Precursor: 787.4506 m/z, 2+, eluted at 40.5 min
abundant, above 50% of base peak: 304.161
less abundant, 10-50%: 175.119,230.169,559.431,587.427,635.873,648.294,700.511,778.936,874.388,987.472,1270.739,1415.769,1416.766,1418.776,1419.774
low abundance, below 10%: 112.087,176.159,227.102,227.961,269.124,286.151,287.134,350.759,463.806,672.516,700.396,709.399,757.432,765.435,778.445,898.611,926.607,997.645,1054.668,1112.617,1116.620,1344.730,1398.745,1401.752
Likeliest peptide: (+229.16)-K(+229.16)LPEAGTDER (secure)
PTMs: a TMT 6/10/11-plex tag on the N-terminus and a TMT 6/10/11-plex tag on K1
Monoisotopic mass: 1572.8877 Da
Precursor error: -0.7 ppm
Explained intensity: 70%
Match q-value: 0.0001
Protein: LD30155p (lost, Q9VN21)
Precursor neutral mass: 1572.887 Da
Ion assignments: 304.161 = y2, 587.427 = b1, 175.119 = y1, 1270.739 = b8, 230.169 = tag ion, 700.511 = b2, 874.388 = y8, 648.294 = y6, 635.873 = b8++, 778.936 = precursor-NH3++, 987.472 = y9, 559.431 = a1, 926.607 = b4, 672.516 = a2, 778.445 = precursor-H2O++, 287.134 = y2-NH3, 997.645 = b5, 898.611 = a4, 700.396 = b9++, 1054.668 = b6, 286.151 = y2-H2O, 227.102 = int(PE), 112.087 = R-NH3 immonium

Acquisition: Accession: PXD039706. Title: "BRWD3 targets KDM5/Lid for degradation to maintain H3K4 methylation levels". Sample: Drosophila melanogaster. Conditions of this sample: material: embryos; time: 18-24 h after egg laying; extract: anti-HA immunoprecipitation; mixed conditions: BRWD3-HA IP and Oregon-R control IP, 3 replicates each. The digesting enzyme was trypsin. Fragment spectra were generated by HCD and measured on Orbitrap Fusion.